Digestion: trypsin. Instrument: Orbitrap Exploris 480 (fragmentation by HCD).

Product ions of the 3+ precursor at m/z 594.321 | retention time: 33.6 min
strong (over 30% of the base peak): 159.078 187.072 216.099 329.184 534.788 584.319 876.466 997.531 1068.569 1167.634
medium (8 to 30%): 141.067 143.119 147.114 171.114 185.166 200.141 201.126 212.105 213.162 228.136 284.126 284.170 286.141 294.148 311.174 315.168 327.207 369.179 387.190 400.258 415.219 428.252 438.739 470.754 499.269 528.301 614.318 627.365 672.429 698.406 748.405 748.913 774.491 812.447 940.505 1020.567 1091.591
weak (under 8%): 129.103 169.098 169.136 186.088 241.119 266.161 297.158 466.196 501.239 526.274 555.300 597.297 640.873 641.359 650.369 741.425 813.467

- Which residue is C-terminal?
  Lysine (K).

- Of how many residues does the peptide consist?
  18 residues in total.

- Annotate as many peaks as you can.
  {"147.114": "y1 +K", "284.170": "y2 +H", "415.219": "y3 +M", "528.301": "y4 +L", "627.365": "y5 +V", "698.406": "y6 +A", "812.447": "y7 +N", "940.505": "y9 +GA", "470.754": "y9++", "997.531": "y10 +G", "499.269": "y10++", "1068.569": "y11 +A", "534.788": "y11++", "1167.634": "y12 +V", "584.319": "y12++", "640.873": "y13++ +I", "748.405": "y15++ +TN", "187.072": "b2 +DA", "286.141": "b3 +V", "387.190": "b4 +T", "501.239": "b5 +N", "614.318": "b6 +I", "129.103": "y1-H2O", "266.161": "y2-H2O", "526.274": "y11-NH3++", "369.179": "b4-H2O", "597.297": "b6-NH3", "159.078": "a2", "143.119": "int. AV-CO", "171.114": "int. AV", "185.166": "int. IV-CO", "186.088": "int. AN", "200.141": "int. NI-CO", "201.126": "int. VT", "213.162": "int. IV", "216.099": "int. TN", "228.136": "int. NI", "297.158": "int. VTN-H2O", "311.174": "int. TNI-H2O", "315.168": "int. VTN", "327.207": "int. NIV", "329.184": "int. TNI", "428.252": "int. VTNI", "748.913": "y15++ 13C"}

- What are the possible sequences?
  DAVTNIVAGGANAVLMHK, probability 99%

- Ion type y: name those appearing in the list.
  y1, y2, y3, y4, y5, y6, y7, y9, y10, y11, y12, y13 and y15.

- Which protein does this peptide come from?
  2-amino-3,7-dideoxy-D-threo-hept-6-ulosonate synthase (C3Y92_08785, A0A4P6HK84, Solidesulfovibrio carbinolicus), residues 42 to 59.

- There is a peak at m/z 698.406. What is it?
  The ion at m/z 698.406 is y6, corresponding to the last 6 residues (AVLMHK), charge 1+.